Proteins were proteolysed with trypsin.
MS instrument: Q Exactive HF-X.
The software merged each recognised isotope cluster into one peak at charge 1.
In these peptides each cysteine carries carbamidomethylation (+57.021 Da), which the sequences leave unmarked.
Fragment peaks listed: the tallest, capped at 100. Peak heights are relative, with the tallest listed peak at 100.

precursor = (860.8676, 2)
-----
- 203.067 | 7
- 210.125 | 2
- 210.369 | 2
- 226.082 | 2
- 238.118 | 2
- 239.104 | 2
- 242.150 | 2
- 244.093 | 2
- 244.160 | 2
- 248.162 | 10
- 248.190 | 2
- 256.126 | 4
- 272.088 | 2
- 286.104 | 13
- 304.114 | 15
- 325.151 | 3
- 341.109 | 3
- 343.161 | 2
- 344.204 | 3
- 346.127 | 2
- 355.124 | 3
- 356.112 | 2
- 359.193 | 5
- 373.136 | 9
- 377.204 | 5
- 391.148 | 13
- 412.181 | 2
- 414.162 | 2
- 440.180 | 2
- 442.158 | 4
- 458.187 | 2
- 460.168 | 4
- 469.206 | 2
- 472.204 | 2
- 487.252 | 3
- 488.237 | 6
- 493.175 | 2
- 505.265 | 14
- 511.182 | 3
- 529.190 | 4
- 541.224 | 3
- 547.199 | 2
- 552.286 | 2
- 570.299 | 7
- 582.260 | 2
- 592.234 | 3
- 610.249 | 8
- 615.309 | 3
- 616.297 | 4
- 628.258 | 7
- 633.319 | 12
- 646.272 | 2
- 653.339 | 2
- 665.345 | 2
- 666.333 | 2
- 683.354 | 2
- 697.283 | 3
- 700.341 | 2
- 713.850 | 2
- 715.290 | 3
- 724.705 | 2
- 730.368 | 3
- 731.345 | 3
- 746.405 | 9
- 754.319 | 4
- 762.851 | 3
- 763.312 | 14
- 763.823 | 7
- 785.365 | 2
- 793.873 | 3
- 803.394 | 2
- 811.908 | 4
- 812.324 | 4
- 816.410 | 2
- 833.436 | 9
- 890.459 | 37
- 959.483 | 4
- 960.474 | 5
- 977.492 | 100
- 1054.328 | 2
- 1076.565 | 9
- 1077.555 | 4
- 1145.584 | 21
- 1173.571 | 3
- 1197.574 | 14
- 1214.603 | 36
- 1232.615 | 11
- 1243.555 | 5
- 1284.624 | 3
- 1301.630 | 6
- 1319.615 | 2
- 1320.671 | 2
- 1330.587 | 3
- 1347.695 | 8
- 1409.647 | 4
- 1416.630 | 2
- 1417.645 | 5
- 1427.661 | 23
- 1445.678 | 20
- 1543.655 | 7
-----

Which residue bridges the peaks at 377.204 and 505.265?
The peaks are 128.061 apart, matching glutamine (Q) with residue mass 128.059.

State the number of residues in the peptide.
Residues: 16.

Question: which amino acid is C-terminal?
Lysine, symbol K.

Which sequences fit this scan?
- STDSSS[Phospho]VSGSLQQETK 98%

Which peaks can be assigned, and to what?
248.162 y2
377.204 y3
505.265 y4
633.319 y5
746.405 y6
833.436 y7
890.459 y8
977.492 y9
1076.565 y10
1243.555 y11
1330.587 y12
1417.645 y13
304.114 b3
391.148 b4
359.193 y3-H2O
487.252 y4-H2O
488.237 y4-NH3
615.309 y5-H2O
616.297 y5-NH3
816.410 y7-NH3
959.483 y9-H2O
960.474 y9-NH3
1145.584 y11-H3PO4
1232.615 y12-H3PO4
286.104 b3-H2O
373.136 b4-H2O
460.168 b5-H2O
547.199 b6-H3PO4
646.272 b7-H3PO4
203.067 internal-DS
242.150 internal-LQ

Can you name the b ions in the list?
b3 and b4.